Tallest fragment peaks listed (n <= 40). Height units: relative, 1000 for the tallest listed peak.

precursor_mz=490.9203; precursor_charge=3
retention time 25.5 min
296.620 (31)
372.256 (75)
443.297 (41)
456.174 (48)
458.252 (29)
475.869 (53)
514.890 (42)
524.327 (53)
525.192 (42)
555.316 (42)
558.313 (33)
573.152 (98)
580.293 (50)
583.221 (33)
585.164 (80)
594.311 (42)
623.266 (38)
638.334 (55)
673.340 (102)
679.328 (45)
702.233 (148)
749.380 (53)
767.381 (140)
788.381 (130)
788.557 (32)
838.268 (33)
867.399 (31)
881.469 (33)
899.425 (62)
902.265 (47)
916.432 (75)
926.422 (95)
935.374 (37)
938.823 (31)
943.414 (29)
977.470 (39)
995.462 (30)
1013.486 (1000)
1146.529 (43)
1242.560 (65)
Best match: IGSSLPQDDDAPKK 0.99
Share of listed intensity explained: 52%
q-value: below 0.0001
Organism: Homo sapiens
Residues the ladder does not order: G2-L5, P12-K14
What each peak is:
296.620 (31) [none]
372.256 (75) [y3]
443.297 (41) [y4]
456.174 (48) [none]
458.252 (29) [b5]
475.869 (53) [none]
514.890 (42) [none]
524.327 (53) [none]
525.192 (42) [none]
555.316 (42) [b6]
558.313 (33) [y5]
573.152 (98) [none]
580.293 (50) [none]
583.221 (33) [none]
585.164 (80) [none]
594.311 (42) [none]
623.266 (38) [none]
638.334 (55) [none]
673.340 (102) [y6]
679.328 (45) [y13^2+]
702.233 (148) [none]
749.380 (53) [none]
767.381 (140) [none]
788.381 (130) [y7]
788.557 (32) [none]
838.268 (33) [none]
867.399 (31) [none]
881.469 (33) [none]
899.425 (62) [y8-17]
902.265 (47) [none]
916.432 (75) [y8]
926.422 (95) [none]
935.374 (37) [none]
938.823 (31) [none]
943.414 (29) [none]
977.470 (39) [none]
995.462 (30) [y9-18]
1013.486 (1000) [y9]
1146.529 (43) [none]
1242.560 (65) [none]

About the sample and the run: The sample was sourced from Homo sapiens. Recorded for this sample: material: esophageal biopsy. Proteolysis: trypsin. These spectra were measured on timsTOF Pro 2.